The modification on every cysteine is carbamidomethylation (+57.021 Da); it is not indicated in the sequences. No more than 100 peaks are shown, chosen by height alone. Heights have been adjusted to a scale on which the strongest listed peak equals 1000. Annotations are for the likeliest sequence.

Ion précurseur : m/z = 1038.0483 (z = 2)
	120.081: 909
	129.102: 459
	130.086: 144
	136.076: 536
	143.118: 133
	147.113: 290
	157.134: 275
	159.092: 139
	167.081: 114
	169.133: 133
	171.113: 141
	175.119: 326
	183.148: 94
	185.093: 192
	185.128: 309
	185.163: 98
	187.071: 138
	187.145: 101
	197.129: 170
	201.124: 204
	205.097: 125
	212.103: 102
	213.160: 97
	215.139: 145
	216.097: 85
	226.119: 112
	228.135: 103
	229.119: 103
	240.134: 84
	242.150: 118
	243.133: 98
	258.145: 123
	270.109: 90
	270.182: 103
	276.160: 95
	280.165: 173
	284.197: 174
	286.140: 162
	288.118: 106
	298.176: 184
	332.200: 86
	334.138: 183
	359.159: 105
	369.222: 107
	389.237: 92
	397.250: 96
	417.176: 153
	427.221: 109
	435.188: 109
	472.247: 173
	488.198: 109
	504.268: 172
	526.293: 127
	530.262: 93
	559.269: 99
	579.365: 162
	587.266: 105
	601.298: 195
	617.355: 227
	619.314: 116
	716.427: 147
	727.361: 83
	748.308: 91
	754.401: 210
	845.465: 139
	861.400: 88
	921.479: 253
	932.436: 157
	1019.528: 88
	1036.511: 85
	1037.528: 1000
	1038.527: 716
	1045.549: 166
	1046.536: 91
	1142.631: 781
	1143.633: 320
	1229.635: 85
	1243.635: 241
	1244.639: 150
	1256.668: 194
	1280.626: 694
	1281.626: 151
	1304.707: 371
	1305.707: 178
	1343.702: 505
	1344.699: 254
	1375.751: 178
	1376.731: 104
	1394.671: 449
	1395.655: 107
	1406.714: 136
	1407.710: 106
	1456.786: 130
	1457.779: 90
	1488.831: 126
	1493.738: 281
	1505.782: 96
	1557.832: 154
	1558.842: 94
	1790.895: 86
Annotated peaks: 147.113 y1 +K, 276.160 y2 +E, 389.237 y3 +I, 504.268 y4 +D, 617.355 y5 +L, 716.427 y6 +V, 845.465 y7 +E, 1142.631 y10 +PSL, 1256.668 y11 +N, 1343.702 y12 +S, 1456.786 y13 +I, 1557.832 y14 +T, 185.128 b2 +AL, 332.200 b3 +F, 619.314 b6 +GET, 129.102 y1-18, 130.086 y1-17, 258.145 y2-18, 601.298 b6-18, 157.134 a2, 270.109 int GET-18, 280.165 int PSL-18, 288.118 int GET, 298.176 int PSL, 334.138 int FGE, 427.221 int PSLE, 435.188 int FGET, 120.081 imm F, 1143.633 y10+i, 1344.699 y12+i, 1457.779 y13+i, 1558.842 y14+i
Possible peptides:
#1 ALFGETISNPSLEVLDIEK 99%
Modifications: none; Elemental formula: C93H151N21O32; Theoretical neutral mass: 2074.0834 Da; Precursor error: -0.7 ppm; Explained intensity: 38%; Backbone bonds with an ion: 14 of 18; Stretches of unproven order: A1-L2, G4-E5, P10-L12

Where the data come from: enzyme=trypsin. Fragmentation by HCD; spectra measured on Q Exactive HF.